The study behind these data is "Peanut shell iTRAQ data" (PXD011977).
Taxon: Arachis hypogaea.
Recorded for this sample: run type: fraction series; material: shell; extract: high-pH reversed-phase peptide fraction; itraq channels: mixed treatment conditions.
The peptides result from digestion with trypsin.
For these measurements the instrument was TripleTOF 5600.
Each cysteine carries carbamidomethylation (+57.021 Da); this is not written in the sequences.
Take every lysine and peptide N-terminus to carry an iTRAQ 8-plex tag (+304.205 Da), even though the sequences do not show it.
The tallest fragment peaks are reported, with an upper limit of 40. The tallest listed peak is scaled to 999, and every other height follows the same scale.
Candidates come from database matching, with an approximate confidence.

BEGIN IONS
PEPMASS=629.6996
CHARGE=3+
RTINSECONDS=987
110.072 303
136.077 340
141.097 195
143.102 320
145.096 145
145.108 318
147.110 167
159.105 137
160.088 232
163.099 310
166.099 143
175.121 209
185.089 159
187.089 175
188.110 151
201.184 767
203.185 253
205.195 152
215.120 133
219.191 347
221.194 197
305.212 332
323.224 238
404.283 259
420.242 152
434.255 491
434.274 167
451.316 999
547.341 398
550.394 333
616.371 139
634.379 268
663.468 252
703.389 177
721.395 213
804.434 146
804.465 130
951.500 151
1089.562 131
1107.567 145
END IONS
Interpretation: EISSTESSVLVK
Confidence: very strong
Runners-up: none close
Modified residues: only the fixed ones
Calculated mass: 1886.0822 Da
Share of listed intensity explained: 39%
Bond coverage: 8 of 11
Observed mass: 1886.077 Da
Order not fixed by the main ion series: T5-E6, S7-V9
Ions assigned: 451.316 [y1], 550.394 [y2], 663.468 [y3], 434.255 [b1], 547.341 [b2], 634.379 [b3], 721.395 [b4], 951.500 [b6], 616.371 [b3-H2O], 703.389 [b4-H2O], 804.434 [b5-H2O], 1107.567 [b8-H2O], 305.212 [cleaved tag]